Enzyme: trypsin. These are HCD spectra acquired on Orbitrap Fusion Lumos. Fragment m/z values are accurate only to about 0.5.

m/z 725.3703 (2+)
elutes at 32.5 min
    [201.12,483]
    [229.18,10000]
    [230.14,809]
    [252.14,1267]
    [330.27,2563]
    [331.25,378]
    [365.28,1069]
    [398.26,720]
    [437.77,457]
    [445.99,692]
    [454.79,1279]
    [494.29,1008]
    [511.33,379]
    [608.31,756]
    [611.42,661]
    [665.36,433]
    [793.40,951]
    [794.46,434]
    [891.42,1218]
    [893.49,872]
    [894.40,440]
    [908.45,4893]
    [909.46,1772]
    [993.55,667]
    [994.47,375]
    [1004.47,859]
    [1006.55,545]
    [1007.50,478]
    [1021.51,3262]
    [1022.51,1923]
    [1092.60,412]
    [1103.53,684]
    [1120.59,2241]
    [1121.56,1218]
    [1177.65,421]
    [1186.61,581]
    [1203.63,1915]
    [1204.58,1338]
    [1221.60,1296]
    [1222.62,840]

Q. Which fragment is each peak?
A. 229.18 = y2; 330.27 = y3; 252.14 = b2; 365.28 = b3; 494.29 = b4; 608.31 = b5; 665.36 = b6; 793.40 = b7; 908.45 = b8; 454.79 = b8++; 1021.51 = b9; 511.33 = b9++; 1120.59 = b10; 1221.60 = b11; 611.42 = b11++; 891.42 = b8-NH3; 1004.47 = b9-NH3; 1103.53 = b10-NH3; 1203.63 = b11-H2O; 993.55 = a9; 1092.60 = a10; 794.46 = b7 isotope; 909.46 = b8 isotope; 1022.51 = b9 isotope; 1121.56 = b10 isotope; 1222.62 = b11 isotope

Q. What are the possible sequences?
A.
1. NHIENGQDIVTPL (0.99)